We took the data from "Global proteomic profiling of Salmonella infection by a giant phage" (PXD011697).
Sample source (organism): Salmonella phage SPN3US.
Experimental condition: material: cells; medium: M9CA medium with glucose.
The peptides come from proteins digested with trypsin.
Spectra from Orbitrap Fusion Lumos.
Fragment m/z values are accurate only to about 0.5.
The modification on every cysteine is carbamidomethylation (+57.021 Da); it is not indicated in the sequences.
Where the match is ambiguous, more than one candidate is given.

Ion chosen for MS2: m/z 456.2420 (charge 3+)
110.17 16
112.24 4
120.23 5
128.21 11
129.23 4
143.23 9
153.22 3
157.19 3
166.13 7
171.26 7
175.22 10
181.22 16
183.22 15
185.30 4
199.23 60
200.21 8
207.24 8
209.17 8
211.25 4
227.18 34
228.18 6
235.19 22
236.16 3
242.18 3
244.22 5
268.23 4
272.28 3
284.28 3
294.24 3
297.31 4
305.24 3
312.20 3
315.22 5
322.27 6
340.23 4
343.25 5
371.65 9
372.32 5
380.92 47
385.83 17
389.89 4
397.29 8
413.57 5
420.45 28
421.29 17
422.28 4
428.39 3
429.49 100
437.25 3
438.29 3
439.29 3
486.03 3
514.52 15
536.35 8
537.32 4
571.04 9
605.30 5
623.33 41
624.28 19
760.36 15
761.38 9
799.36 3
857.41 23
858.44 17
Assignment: (+26)-EALGLPHSDVFR 85%; or none of these 15%
Modified residues: an acetaldehyde adduct on the N-terminus
Theoretical neutral mass: 1365.7041 Da
Precursor mass error: +0.1 ppm
Intensity explained: 66%
Bond coverage: 9 of 11
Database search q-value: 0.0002
Residues whose order the peaks leave open: E1-A2, V10-F11
Identified fragments:
110.17 16 imm(H)
112.24 4 ?
120.23 5 imm(F)
128.21 11 ?
129.23 4 ?
143.23 9 ?
153.22 3 ?
157.19 3 y1-H2O+
166.13 7 ?
171.26 7 ?
175.22 10 y1+
181.22 16 ?
183.22 15 ?
185.30 4 ?
199.23 60 a2+
200.21 8 ?
207.24 8 ?
209.17 8 b2-H2O+
211.25 4 ?
227.18 34 b2+
228.18 6 ?
235.19 22 ?
236.16 3 ?
242.18 3 ?
244.22 5 ?
268.23 4 ?
272.28 3 ?
284.28 3 ?
294.24 3 ?
297.31 4 ?
305.24 3 y2-NH3+
312.20 3 ?
315.22 5 ?
322.27 6 ?
340.23 4 b3+
343.25 5 ?
371.65 9 ?
372.32 5 ?
380.92 47 y6++
385.83 17 ?
389.89 4 ?
397.29 8 b4+
413.57 5 ?
420.45 28 y7-H2O++
421.29 17 y3+
422.28 4 y3+ M+1
428.39 3 ?
429.49 100 y7++
437.25 3 ?
438.29 3 ?
439.29 3 ?
486.03 3 y8++
514.52 15 y9++ or b10-H2O++
536.35 8 y4+
537.32 4 ?
571.04 9 y10++
605.30 5 y5-H2O+
623.33 41 y5+
624.28 19 y5+ M+1
760.36 15 y6+
761.38 9 y6+ M+1
799.36 3 ?
857.41 23 y7+
858.44 17 ?